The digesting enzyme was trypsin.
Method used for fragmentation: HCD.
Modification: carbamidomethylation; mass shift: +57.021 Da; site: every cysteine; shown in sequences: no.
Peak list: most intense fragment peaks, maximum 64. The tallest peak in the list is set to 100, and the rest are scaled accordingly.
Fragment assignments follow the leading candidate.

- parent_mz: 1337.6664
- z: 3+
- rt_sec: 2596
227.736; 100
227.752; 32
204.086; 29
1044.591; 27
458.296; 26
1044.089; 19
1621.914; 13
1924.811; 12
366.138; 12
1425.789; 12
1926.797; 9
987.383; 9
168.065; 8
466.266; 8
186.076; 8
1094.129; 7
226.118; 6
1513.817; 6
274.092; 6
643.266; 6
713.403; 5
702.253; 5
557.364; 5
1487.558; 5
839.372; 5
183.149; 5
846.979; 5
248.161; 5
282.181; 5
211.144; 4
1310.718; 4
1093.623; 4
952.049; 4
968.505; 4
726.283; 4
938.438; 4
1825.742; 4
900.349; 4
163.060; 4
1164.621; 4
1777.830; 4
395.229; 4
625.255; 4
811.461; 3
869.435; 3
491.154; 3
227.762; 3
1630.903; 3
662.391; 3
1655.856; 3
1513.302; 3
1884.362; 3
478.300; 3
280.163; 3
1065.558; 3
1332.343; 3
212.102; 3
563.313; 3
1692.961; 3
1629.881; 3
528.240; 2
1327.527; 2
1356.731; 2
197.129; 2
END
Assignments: 248.161 y2 | 282.181 int PLA | 395.229 int PSPL | 458.296 y4 | 466.266 int PSPLA | 478.300 int PLAPV | 491.154 b4 | 528.240 int PTGGSQ | 557.364 y5 | 702.253 b6 | 713.403 y14^2 | 726.283 int PQDCPQ | 811.461 y16^2 | 846.979 y17^2 | 900.349 b8 | 952.049 y19^2 | 987.383 b9 | 1044.089 y21^2 | 1044.591 y21^2 iso1 | 1093.623 y22^2 | 1094.129 y22^2 iso1 | 1310.718 y13-H2O | 1327.527 b12 | 1425.789 y14 | 1487.558 b13 | 1621.914 y16 | 1692.961 y17 | 1825.742 b16 | 1924.811 b17
Leading candidate: CQDSPNPTSPQDCPQIVPSPLAPVPTGGSQDILVPLTK
P(correct): 0.90
Mods: only the fixed ones
Molecular formula: C173H280N46O59S2
Precursor error: +0.2 ppm
Neutral mass: 4009.977 Da